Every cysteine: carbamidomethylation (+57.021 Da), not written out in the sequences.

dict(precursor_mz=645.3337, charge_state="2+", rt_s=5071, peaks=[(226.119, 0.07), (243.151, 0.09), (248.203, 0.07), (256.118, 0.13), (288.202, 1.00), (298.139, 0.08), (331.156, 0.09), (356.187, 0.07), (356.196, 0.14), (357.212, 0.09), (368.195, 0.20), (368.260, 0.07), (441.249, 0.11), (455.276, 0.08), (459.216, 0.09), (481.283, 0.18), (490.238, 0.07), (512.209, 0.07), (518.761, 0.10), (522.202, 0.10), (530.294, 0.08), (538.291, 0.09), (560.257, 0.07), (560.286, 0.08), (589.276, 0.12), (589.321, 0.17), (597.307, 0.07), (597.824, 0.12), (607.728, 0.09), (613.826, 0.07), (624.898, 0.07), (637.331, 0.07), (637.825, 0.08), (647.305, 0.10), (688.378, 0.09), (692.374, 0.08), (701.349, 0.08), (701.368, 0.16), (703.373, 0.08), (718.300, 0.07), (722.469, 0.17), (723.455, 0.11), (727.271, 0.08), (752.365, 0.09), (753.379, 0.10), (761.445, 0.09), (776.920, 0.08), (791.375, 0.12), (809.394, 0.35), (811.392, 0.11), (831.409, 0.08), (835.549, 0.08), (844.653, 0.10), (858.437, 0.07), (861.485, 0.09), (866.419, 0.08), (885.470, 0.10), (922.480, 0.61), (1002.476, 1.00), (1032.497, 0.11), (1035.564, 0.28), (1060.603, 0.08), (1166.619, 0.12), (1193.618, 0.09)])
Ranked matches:
#1 [Delta:H(2)C(2)]-PMILGYWDIR: 90%
Modifications: an acetaldehyde adduct on the N-terminus
Intensity explained: 49%
Bonds covered: 7 of 9
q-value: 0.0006
Species: Homo sapiens
Measured neutral mass: 1288.653 Da
Order not fixed by the main ion series: W7-D8, I9-R10
Peak assignments: y2 at 288.20, b3 at 368.20, b4 at 481.28, int GYWD at 522.20, y4 at 589.32, b6 at 701.37, y5 at 752.37, y6-H2O at 791.38, y6 at 809.39, y7 at 922.48, b8 at 1002.48, y8 at 1035.56, y9 at 1166.62

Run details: Species: Homo sapiens. The sample: material: esophagogastric junction tissue. Digestion: trypsin. Spectra from autoflex.